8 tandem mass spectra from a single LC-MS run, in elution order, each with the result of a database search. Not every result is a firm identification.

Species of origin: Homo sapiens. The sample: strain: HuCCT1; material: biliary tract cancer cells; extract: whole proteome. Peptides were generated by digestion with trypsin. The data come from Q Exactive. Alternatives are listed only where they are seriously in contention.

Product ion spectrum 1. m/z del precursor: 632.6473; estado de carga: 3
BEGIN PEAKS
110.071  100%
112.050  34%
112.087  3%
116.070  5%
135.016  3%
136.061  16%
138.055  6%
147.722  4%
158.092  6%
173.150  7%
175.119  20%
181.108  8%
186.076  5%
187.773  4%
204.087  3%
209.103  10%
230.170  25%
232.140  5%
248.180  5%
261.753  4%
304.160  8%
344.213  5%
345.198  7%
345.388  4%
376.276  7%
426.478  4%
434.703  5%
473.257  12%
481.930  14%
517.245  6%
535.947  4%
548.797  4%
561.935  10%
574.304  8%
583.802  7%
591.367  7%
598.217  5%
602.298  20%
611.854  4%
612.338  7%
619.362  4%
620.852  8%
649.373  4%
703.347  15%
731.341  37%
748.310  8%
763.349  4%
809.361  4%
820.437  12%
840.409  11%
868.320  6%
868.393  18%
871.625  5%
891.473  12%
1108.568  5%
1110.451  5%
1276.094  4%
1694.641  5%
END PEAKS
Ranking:
1. [TMT6plex]-NEQ[Deamidated]EHHAGGDSQK[TMT6plex], confident
Bonds covered: 9 of 12; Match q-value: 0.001; Protein match: N-acetylgalactosaminyltransferase 7 (GALNT7, Q86SF2); Order not shown by the fragments: G8-D10, S11-Q12
Assignments: 110.071 H immonium; 731.341 b4; 230.170 cleaved tag; 602.298 b3; 868.393 b5; 703.347 a4; 473.257 b2; 891.473 y7; 820.437 y6; 840.409 a5; 209.103 int HA; 181.108 int HA-CO; 574.304 a3; 591.367 y3; 376.276 y1; 434.703 b5++; 344.213 b1

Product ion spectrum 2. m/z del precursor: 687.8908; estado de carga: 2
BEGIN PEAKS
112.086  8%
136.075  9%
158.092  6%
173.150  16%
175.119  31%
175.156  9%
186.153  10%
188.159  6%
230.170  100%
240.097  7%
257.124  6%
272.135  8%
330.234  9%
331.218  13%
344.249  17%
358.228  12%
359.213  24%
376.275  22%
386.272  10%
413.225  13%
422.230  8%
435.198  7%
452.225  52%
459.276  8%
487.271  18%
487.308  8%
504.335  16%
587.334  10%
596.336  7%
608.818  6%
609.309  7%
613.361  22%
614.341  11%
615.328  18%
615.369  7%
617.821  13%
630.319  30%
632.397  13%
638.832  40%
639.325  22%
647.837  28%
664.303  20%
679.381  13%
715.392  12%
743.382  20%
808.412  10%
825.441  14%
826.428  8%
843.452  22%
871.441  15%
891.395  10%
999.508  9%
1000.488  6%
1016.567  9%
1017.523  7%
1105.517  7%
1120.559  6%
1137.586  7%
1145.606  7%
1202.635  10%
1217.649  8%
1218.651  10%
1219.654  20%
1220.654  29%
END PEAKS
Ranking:
1. [TMT6plex]-Q[Deamidated]QQQQQK[TMT6plex], likely
2. [TMT6plex]-QQ[Deamidated]QQQQK[TMT6plex], unlikely
The fragments leave the site open.
Assignments for the first candidate: 230.170 cleaved tag; 359.213 b1; 376.275 y1; 843.452 a5; 743.382 b4; 615.328 b3; 487.271 b2; 504.335 y2; 871.441 b5; 331.218 a1; 632.397 y3; 679.381 prec-NH3++; 715.392 a4; 587.334 a3; 1016.567 y6; 999.508 b6; 459.276 a2; 487.308 y2-NH3; 615.369 y3-NH3

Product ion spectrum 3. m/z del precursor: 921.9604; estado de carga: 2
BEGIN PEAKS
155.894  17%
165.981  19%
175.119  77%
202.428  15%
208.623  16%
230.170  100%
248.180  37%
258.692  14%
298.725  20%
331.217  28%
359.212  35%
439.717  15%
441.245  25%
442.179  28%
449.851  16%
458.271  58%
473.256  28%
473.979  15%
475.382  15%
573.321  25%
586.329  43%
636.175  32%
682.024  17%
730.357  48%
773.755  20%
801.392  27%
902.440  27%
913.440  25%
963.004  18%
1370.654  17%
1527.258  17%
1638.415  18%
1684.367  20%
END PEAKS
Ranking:
1. [TMT6plex]-ENQQ[Deamidated]ATSGPNQPSVR, likely
2. [TMT6plex]-ENQ[Deamidated]QATSGPNQPSVR, unlikely
The fragments leave the site open.
Protein match: Y-box-binding protein 3 (YBX3, P16989)
Assignments for the first candidate: 230.170 cleaved tag; 175.119 y1; 458.271 y4; 730.357 b4; 586.329 y5; 359.212 b1; 473.256 b2; 331.217 a1; 801.392 b5; 902.440 b6; 441.245 y4-NH3; 573.321 a3; 913.440 prec-NH3++; 1370.654 y13

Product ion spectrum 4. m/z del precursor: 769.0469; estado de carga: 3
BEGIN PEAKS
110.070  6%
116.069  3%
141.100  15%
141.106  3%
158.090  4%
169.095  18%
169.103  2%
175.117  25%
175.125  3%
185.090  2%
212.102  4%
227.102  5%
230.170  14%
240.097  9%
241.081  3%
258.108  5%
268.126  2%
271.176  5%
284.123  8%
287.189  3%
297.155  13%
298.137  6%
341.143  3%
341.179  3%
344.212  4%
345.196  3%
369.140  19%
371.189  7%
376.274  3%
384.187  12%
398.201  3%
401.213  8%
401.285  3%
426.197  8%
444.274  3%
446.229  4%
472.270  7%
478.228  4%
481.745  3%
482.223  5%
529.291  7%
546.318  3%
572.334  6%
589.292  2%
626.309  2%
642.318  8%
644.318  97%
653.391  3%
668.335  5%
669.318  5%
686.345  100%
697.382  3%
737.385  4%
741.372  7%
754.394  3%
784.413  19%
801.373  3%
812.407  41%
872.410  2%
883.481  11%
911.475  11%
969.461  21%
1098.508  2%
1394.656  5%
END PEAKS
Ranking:
1. [TMT6plex]-GGQGDPAVPAQQ[Deamidated]PADPSTPER, probable
2. [TMT6plex]-GGQGDPAVPAQ[Deamidated]QPADPSTPER, unlikely
The fragments leave the site open.
Bonds covered: 16 of 20; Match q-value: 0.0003; Protein match: Zinc finger protein 185 (ZNF185, O15231); Order not shown by the fragments: P9-Q11, S17-T18, P19-E20
Assignments for the first candidate: 686.345 y6; 644.318 b5; 812.407 b7; 175.117 y1; 969.461 y9; 784.413 a7; 169.095 int PA; 141.100 int PA-CO; 230.170 cleaved tag; 297.155 int PAQ; 384.187 y3-NH3; 883.481 a8; 911.475 b8; 401.213 y3; 284.123 int DPA; 426.197 int PAQQ[Deamidated]; 472.270 b3; 529.291 b4; 741.372 b6; 298.137 int Q[Deamidated]PA; 258.108 int QQ[Deamidated]; 1394.656 y13; 227.102 int Q[Deamidated]P; 669.318 y6-NH3; 668.335 y6-H2O; 344.212 b2; 158.090 y1-NH3; 444.274 a3; 287.189 b1; 801.373 y7; 341.143 int GDPA; 185.090 int PS; 872.410 y8; 626.309 b5-H2O; 589.292 y5; 1098.508 y10

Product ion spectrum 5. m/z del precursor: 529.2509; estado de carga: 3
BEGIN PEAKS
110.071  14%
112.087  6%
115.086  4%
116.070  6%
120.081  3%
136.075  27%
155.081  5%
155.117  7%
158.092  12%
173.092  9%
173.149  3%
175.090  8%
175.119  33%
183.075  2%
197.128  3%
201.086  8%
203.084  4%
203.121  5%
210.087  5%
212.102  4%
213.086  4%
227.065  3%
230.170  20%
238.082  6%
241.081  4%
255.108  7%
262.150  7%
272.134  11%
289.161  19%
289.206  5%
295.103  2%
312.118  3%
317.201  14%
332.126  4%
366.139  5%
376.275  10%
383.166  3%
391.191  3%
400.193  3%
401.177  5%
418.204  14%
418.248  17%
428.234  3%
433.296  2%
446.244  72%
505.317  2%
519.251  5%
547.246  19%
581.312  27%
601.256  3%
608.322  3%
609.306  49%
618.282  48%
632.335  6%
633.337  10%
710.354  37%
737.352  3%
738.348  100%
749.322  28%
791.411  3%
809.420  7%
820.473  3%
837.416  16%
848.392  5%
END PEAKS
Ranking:
1. [TMT6plex]-SQ[Deamidated]YEVMAEQ[Deamidated]NR, confident
Bonds covered: 10 of 10; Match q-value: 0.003; Protein match: Keratin, type I cytoskeletal 19 (KRT19, P08727); Order not shown by the fragments: none
Assignments: 738.348 b4; 446.244 b2; 609.306 b3; 618.282 y5; 710.354 a4; 175.119 y1; 749.322 y6; 581.312 a3; 136.075 Y immonium; 230.170 cleaved tag; 289.161 y2; 547.246 y4; 418.248 a2; 837.416 b5; 317.201 b1; 418.204 y3; 158.092 y1-NH3; 272.134 y2-NH3; 173.092 int AE-CO; 175.090 int MA-CO; 201.086 int AE; 809.420 a5; 112.087 R-NH3 immonium; 289.206 a1; 848.392 y7; 401.177 y3-NH3; 203.084 int MA; 332.126 int MAE; 400.193 y3-H2O; 428.234 b2-H2O; 601.256 y5-NH3; 183.075 int AE-H2O

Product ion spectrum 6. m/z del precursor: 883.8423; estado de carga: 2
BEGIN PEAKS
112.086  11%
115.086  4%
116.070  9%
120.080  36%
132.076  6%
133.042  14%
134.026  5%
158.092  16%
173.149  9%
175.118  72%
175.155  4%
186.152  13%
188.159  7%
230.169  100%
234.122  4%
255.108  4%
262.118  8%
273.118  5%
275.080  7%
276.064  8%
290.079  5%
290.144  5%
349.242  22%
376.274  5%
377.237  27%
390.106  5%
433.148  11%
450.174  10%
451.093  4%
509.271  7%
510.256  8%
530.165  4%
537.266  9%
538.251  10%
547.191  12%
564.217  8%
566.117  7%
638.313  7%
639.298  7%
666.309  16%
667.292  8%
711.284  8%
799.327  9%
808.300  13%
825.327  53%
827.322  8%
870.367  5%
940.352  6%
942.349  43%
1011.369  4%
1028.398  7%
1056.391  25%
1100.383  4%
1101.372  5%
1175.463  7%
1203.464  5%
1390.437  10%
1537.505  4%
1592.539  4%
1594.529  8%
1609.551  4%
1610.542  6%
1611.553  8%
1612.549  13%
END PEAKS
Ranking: no confident match

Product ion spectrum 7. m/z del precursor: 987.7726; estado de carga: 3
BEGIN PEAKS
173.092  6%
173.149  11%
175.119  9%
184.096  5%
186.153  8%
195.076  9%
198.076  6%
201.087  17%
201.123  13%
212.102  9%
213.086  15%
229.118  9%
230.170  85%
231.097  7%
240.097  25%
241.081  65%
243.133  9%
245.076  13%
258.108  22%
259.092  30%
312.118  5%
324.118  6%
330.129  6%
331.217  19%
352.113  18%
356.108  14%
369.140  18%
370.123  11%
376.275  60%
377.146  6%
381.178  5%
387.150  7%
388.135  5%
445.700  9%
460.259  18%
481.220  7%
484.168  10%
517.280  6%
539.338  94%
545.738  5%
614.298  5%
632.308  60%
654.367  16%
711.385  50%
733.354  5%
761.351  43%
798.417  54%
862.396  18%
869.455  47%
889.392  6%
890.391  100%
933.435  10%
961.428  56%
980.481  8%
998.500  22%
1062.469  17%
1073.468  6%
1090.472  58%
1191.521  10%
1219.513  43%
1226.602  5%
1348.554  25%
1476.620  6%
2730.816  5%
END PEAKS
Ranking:
1. [TMT6plex]-TEGDEEAEEEQEEN[Deamidated]LEASGDYK[TMT6plex] selected as M+1, probable
Bonds covered: 19 of 21; Protein match: X-ray repair cross-complementing protein 6 (XRCC6, P12956); Order not shown by the fragments: N14-L15
Assignments: 890.391 b6; 539.338 y2; 230.170 cleaved tag; 241.081 int EE-H2O; 632.308 b4; 376.275 y1; 1090.472 b8; 961.428 b7; 798.417 y5; 711.385 y4; 869.455 y6; 1219.513 b9; 761.351 b5; 259.092 int EE; 240.097 int EQ-H2O; 1348.554 b10; 258.108 int EQ; 998.500 y7; 331.217 b1; 460.259 b2; 369.140 int EEQ-H2O; 862.396 y13-H2O++; 201.087 int EA; 1062.469 a8; 654.367 y3; 245.076 int DE; 201.123 int N[Deamidated]L-CO; 370.123 int EEE-H2O; 933.435 a7; 1191.521 a9; 229.118 int N[Deamidated]L; 243.133 int LE; 980.481 y7-H2O; 387.150 int EEQ; 231.097 int EE-CO; 1476.620 b11; 517.280 b3; 330.129 int EEA; 173.092 int EA-CO; 1226.602 y9; 614.298 b4-H2O; 733.354 a5; 312.118 int EEA-H2O; 388.135 int EEE

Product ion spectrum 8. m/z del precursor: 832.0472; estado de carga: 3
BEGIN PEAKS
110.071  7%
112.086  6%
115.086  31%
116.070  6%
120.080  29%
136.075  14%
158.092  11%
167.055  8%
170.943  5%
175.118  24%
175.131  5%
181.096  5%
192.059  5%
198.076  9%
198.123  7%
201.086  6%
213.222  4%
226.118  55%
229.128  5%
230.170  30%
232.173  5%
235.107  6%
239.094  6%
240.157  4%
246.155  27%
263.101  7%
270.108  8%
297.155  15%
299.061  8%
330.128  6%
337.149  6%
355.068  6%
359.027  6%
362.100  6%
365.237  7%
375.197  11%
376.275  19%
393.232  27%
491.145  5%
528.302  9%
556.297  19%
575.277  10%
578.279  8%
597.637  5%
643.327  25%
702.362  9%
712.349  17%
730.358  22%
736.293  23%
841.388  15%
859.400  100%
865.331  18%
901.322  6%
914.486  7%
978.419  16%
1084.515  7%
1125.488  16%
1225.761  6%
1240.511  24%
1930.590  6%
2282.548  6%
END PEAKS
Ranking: none found